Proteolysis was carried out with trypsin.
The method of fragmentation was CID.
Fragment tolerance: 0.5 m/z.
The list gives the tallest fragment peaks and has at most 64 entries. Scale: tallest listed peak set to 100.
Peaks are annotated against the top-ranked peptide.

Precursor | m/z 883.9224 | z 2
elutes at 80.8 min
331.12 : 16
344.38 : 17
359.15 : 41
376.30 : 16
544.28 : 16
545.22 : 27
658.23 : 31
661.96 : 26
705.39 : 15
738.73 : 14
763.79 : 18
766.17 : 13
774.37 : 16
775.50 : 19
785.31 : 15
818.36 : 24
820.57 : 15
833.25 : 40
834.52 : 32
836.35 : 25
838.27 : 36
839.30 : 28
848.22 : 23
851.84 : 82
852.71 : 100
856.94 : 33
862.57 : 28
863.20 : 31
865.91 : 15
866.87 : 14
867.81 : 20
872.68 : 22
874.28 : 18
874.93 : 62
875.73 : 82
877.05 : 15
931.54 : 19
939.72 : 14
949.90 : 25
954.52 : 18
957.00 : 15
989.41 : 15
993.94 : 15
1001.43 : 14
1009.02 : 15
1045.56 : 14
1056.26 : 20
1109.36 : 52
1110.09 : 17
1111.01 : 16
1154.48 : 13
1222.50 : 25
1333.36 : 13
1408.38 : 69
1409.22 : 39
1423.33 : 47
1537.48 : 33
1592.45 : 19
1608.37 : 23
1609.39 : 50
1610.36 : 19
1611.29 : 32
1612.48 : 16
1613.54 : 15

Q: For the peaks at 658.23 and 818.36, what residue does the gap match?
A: The gap is 160.13, which matches cysteine (C) with carbamidomethylation, residue mass 160.03.

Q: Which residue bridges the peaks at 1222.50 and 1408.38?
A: Spacing 185.88 -> tryptophan (W), residue mass 186.08.

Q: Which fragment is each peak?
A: 836.35 = y6, 1109.36 = y8, 1222.50 = y9, 1408.38 = y10, 359.15 = b1, 545.22 = b2, 658.23 = b3, 818.36 = b4, 931.54 = b5, 1045.56 = b6, 544.28 = y4-18, 331.12 = a1, 874.93 = parent-18^2, 875.73 = parent-17^2, 1409.22 = y10 M+1

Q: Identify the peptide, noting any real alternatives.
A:
- (+229.16)-EWLC(+57.02)LNC(+57.02)QMQR	99%

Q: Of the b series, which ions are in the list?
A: b1, b2, b3, b4, b5 and b6.

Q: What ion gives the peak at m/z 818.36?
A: The peak at m/z 818.36 is b4: the first 4 residues (EWLC), charge 1+.

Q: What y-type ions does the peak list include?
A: y6, y8, y9 and y10.

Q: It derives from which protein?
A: Protein bassoon (BSN, Q9UPA5, Homo sapiens), residues 214 to 224 (other genes whose proteins hold it: 2).